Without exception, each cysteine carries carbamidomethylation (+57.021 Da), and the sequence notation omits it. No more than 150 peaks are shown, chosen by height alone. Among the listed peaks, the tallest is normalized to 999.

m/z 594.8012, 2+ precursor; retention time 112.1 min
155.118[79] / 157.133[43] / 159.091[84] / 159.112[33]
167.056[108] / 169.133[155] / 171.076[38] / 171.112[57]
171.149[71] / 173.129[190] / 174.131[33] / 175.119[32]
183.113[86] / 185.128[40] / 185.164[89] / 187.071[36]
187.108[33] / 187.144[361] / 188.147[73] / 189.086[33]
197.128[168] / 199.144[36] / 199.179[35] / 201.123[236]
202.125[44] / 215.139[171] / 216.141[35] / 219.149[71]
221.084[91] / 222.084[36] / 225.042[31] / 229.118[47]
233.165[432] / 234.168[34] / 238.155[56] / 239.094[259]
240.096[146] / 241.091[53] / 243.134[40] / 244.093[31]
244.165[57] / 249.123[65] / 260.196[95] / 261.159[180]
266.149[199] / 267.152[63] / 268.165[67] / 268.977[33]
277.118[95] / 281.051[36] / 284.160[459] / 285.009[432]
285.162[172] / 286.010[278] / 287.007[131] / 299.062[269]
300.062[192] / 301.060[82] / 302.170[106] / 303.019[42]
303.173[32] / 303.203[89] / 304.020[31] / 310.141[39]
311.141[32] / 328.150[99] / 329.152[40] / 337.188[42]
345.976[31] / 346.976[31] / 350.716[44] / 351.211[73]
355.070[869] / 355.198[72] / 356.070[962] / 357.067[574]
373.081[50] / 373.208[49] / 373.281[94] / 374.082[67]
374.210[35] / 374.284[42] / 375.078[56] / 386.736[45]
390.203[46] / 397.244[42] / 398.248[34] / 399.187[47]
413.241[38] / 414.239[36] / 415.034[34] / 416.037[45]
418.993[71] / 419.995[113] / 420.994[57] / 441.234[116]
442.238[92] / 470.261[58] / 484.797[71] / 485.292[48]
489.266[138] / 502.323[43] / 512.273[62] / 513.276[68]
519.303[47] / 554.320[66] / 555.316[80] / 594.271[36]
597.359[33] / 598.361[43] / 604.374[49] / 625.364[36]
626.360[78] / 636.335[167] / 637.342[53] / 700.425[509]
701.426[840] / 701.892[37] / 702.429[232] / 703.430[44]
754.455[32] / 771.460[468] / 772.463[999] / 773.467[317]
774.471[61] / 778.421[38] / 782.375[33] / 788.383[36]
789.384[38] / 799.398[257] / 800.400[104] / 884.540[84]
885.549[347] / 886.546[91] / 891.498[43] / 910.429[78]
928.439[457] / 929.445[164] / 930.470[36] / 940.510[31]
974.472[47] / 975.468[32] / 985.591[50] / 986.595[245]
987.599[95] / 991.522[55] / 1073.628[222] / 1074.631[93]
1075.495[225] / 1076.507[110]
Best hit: IFEYFGEGVK (90%)
Calculated mass: 1187.5863 Da
Mass error: +1.3 ppm
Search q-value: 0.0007
Protein: Aconitate hydratase A (aco, O67656)
Location: 192-201
Measured neutral mass: 1187.588 Da
Order not shown by the fragments: I1-F2, G6-E7, G8-K10
Ion assignments:
233.165,a2
234.168,a2 iso1
261.159,b2
303.203,y3
390.203,b3
414.239,y4-H2O
489.266,y5
636.335,y6
637.342,y6 iso1
782.375,y7-NH3
799.398,y7
800.400,y7 iso1
910.429,y8-H2O
928.439,y8
929.445,y8 iso1

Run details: The sample was obtained from Aquifex aeolicus. Protease: trypsin. Precursors were fragmented using HCD; instrument: Q Exactive.